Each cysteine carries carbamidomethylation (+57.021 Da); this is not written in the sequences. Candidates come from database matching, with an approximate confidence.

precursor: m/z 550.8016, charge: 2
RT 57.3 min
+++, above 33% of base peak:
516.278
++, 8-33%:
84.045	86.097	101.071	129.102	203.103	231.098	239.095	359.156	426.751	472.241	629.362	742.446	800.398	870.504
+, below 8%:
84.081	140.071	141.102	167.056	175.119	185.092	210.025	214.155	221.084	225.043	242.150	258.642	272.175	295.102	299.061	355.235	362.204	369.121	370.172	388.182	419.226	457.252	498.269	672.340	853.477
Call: TEQLIPGSQK, probability 99%
Modified residues: none
Molecular formula: C47H81N13O17
Precursor mass error: +1.2 ppm
Intensity explained: 80%
Backbone bonds with an ion: 6 of 9
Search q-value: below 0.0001
Neutral mass: 1099.589 Da
Residues whose order the peaks leave open: T1-E2, S8-K10
Peak identities:
imm(E-H2O) 84.045
imm(K-NH3) 84.081
imm(L/I) 86.097
imm(Q) 101.071
y1-H2O 129.102
a2 203.103
internal QL-CO 214.155
b2 231.098
internal QL 242.150
y5++ 258.642
internal QLI 355.235
b3 359.156
y3 362.204
internal PGSQ 370.172
y4 419.226
y8-H2O++ 426.751
b4 472.241
y5-H2O 498.269
y5 516.278
y6 629.362
y7 742.446
y8-NH3 853.477
y8 870.504

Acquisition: The sample was prepared from Drosophila melanogaster. Conditions of this sample: material: whole larvae lysate; extract: anti-Myc immunoprecipitation. The digesting enzyme was trypsin. Acquired on Q Exactive.